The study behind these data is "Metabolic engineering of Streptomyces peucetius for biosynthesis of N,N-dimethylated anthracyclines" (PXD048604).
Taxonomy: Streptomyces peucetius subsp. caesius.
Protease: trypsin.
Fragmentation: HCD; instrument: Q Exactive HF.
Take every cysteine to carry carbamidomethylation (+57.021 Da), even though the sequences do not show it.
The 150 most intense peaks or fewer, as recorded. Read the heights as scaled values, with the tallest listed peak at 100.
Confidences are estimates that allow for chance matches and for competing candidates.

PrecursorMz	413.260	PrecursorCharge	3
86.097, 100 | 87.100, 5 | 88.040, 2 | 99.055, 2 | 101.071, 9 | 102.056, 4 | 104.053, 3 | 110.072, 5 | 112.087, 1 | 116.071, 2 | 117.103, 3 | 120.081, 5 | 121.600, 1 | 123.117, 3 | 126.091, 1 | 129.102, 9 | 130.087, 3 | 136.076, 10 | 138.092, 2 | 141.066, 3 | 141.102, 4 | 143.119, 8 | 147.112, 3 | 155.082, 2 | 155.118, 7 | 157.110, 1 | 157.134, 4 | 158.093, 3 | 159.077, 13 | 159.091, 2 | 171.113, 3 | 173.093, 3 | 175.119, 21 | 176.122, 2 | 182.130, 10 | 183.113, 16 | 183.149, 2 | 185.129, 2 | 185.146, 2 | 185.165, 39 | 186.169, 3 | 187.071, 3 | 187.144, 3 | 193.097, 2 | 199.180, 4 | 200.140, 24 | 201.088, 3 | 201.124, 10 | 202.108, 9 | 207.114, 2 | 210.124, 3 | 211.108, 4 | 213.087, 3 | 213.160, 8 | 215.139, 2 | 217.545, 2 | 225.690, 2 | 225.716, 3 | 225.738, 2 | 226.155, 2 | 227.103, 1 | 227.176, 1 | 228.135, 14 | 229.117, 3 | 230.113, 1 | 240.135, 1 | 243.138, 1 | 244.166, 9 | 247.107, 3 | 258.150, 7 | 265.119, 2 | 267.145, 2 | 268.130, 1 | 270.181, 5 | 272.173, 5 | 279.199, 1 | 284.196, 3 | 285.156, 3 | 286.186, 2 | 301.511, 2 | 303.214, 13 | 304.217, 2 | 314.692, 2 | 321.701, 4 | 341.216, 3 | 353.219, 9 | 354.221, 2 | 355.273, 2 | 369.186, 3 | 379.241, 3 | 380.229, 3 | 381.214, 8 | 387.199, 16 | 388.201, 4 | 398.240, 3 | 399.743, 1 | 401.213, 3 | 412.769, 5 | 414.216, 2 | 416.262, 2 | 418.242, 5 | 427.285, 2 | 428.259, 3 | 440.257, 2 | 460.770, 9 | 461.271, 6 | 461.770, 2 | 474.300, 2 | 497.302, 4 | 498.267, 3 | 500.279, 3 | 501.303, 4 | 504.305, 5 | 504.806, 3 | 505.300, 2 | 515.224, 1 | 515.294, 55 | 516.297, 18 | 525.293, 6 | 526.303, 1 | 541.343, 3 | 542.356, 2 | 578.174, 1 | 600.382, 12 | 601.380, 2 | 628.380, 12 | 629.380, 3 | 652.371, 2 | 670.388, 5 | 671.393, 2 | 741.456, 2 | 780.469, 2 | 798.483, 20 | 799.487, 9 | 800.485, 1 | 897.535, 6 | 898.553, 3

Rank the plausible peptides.
1. LVQVGLLPDRK - 0.99

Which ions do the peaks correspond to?
m/z 86.10: immonium L/I
m/z 515.29: y4
m/z 185.17: a2
m/z 200.14: int. VQ-CO
m/z 798.48: y7
m/z 516.30: y4 13C
m/z 228.14: int. VQ
m/z 303.21: y2
m/z 628.38: y5
m/z 799.49: y7 13C
m/z 101.07: immonium Q
m/z 129.10: y1-H2O
m/z 143.12: int. GL-CO
m/z 213.16: b2
m/z 258.15: y4++
m/z 897.54: y8
m/z 504.31: y9-H2O++
m/z 87.10: immonium L/I 13C
m/z 270.18: int. VGL
m/z 418.24: y3
m/z 497.30: b5
m/z 199.18: int. LL-CO
m/z 171.11: int. GL
m/z 398.24: int. QVGL
m/z 147.11: y1
m/z 369.19: int. PDR
m/z 504.81: y9-H2O++ 13C
m/z 629.38: y5 13C
m/z 213.09: int. PD
m/z 341.22: b3
m/z 498.27: y4-NH3
m/z 285.16: int. QVG
m/z 186.17: a2 13C
m/z 284.20: int. GLL
m/z 130.09: y1-NH3
m/z 401.21: y3-NH3
m/z 741.46: y6
m/z 88.04: immonium D
m/z 314.69: y5++
m/z 304.22: y2 13C
m/z 286.19: y2-NH3
m/z 780.47: y7-H2O
m/z 800.49: y7 13C2
m/z 399.74: y7++
m/z 227.18: int. LL
m/z 112.09: immonium R-NH3

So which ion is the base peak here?
Ion immonium L/I is the peak at m/z 86.097: the immonium ion of leucine or isoleucine.

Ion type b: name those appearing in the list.
b2, b3 and b5.

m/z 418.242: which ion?
Peak m/z 418.242 -> y3: the last 3 residues (DRK), charge 1+.

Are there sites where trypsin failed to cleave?
1 missed, following R10.